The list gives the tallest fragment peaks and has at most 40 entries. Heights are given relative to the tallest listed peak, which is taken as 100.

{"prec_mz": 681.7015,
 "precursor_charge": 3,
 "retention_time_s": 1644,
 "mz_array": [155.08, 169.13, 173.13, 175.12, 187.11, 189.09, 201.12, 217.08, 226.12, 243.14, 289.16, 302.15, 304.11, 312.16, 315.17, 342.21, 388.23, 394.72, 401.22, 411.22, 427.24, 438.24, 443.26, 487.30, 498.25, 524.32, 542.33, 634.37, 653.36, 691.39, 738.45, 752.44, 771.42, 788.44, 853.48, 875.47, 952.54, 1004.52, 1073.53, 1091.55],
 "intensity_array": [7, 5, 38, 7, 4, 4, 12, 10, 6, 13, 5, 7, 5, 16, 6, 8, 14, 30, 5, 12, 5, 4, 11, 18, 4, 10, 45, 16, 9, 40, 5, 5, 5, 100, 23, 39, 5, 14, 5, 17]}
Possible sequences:
1. SINKVPVDVSESPGFVVNR, firm
Mods: none; Elemental formula: C90H147N25O29; Error: +1.5 ppm; Matched intensity: 95%; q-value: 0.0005; Protein: 3-hydroxybutyryl-CoA dehydrogenase (hbd, P45364); Protein positions: 170-188; Order taken from the database: S1-I2, P6-V7
Marked peaks:
ion	m/z
y7	788.44
b5	542.33
y6	691.39
y8	875.47
a2	173.13
y7++	394.72
b8	853.48
y4	487.30
y10	1091.55
y5	634.37
internal PVD	312.16
y3	388.23
y9	1004.52
internal NK	243.14
b2	201.12
internal VPVD	411.22
b4	443.26
b5-H2O	524.32
internal SE	217.08
internal NKV	342.21
internal PGF	302.15
y1	175.12
internal PG	155.08
b3	315.17
internal PGFV	401.22
b9	952.54
b8++	427.24
internal SES	304.11
y2	289.16
b7	738.45
y7-NH3	771.42
internal VS	187.11
internal SE-CO	189.09
y8++	438.24
internal PVDVS	498.25

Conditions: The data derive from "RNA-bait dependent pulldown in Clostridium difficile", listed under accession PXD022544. This sample is of Clostridioides difficile 630 origin. The sample: strain: 630; material: cell lysate; extract: RNA-bait pull-down eluate (streptavidin beads). The protein sample was treated with trypsin for digestion. Run on Orbitrap Fusion, fragmented with HCD.